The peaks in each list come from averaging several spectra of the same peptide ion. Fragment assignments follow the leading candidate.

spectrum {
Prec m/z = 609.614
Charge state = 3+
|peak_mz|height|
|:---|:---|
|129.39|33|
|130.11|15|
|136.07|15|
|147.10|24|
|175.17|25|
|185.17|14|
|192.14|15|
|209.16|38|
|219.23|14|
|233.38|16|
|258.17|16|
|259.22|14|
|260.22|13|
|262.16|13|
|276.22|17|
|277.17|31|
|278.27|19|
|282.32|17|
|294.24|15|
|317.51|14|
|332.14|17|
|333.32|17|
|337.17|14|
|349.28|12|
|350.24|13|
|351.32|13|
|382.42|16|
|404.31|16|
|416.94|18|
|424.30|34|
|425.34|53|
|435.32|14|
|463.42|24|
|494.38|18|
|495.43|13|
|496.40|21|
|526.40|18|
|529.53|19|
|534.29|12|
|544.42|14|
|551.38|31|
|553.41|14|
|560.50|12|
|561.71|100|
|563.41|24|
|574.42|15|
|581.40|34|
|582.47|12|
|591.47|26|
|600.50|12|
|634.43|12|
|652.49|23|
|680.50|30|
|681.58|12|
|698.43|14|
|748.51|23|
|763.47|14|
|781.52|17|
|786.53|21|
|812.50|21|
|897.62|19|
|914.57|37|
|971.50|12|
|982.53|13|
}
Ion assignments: 175.17 y1 +R, 404.31 y3 +ND, 551.38 y4 +F, 698.43 y5 +M[Oxidation], 812.50 y6 +N, 574.42 y9^2+ +TSM[Oxidation], 294.24 b2 +RH, 494.38 b4 +SI, 581.40 b5 +S, 680.50 b6 +V, 781.52 b7 +T, 534.29 y4-NH3, 563.41 b5-H2O, 763.47 b7-H2O, 382.42 b7-H2O^2+, 553.41 a5, 652.49 a6, 276.22 b2-H2O or y4^2+, 582.47 b5 M+1, 681.58 b6 M+1
Peptide: RHSISVTSM[Oxidation]NM[Oxidation]FNDR
Est. probability: 99%
Modified residues: oxidation on M9 and oxidation on M11
Formula: C73H119N25O26S2
Monoisotopic mass: 1825.8200 Da
Explained intensity: 29%
Cleavages seen: 10 of 14

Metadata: Organism: Zea mays. Tandem mass spectra were obtained by HCD. Fragments were measured at unit resolution, so match them within 0.5 m/z.